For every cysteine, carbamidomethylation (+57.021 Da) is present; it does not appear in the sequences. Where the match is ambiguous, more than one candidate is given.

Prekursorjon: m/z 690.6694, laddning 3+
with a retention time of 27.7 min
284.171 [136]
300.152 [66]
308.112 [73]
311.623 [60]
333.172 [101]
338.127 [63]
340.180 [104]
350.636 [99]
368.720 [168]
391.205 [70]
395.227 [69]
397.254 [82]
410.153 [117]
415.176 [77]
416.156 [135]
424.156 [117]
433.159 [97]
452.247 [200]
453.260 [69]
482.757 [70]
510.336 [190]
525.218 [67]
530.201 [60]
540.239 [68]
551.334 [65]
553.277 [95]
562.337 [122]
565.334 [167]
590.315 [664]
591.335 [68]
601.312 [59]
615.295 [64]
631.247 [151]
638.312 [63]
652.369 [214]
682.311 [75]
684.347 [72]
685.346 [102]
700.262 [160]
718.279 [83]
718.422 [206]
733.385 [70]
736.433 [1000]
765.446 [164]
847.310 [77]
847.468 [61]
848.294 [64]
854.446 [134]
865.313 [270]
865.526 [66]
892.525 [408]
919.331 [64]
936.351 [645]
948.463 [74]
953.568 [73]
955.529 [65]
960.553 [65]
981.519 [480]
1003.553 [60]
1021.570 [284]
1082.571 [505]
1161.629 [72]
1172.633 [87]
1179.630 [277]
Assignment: DYHNTSM(+15.99)ALEGVPELLHK 0.99
Chemical formula: C90H140N24O30S; Calculated monoisotopic mass: 2068.9888 Da; Mass error: -1.2 ppm; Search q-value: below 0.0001; Stretches of unproven order: D1-H3, G11-V12, P13-E14, H17-K18
What each peak is: 284.171 y2; 350.636 b6-H2O^2+; 368.720 y6^2+; 397.254 y3; 416.156 b3; 424.156 b7-H2O^2+; 433.159 b7^2+; 510.336 y4; 525.218 b9^2+; 530.201 b4; 631.247 b5; 700.262 b6-H2O; 718.279 b6; 718.422 y6-H2O; 736.433 y6; 847.310 b7-H2O; 848.294 b7-NH3; 865.313 b7; 892.525 y8; 919.331 b8-NH3; 936.351 b8; 1003.553 y9-H2O; 1021.570 y9
Probably mixed in: TTPTSELSLGFTK [z=2] - 395.227 y3; 452.247 y4; 565.334 y5; 652.369 y6; 765.446 y7; 981.519 y9; 1082.571 y10; 1179.630 y11

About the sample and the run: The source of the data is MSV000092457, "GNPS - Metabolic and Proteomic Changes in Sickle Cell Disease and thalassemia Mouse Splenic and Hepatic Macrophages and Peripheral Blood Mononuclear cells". The material is from Mus musculus. The study asks how macrophage metabolism and proteome are reprogrammed in two mouse models of beta-globin disorders: Berkeley sickle cell mice (Berk-ss) and beta-thalassemia mice (Hbbth3/+). Both are compared with background C57BL6/J mice. Spleen macrophages, liver macrophages and peripheral blood mononuclear cells were profiled by metabolomics and proteomics. Recorded for this sample: material: spleen macrophages; health: beta-thalassemia; genotype: Hbbth3/+ (heterozygous beta1/beta2 globin deletion). Proteins were subjected to digestion with trypsin. Mass spectrometer used: timsTOF Pro 2.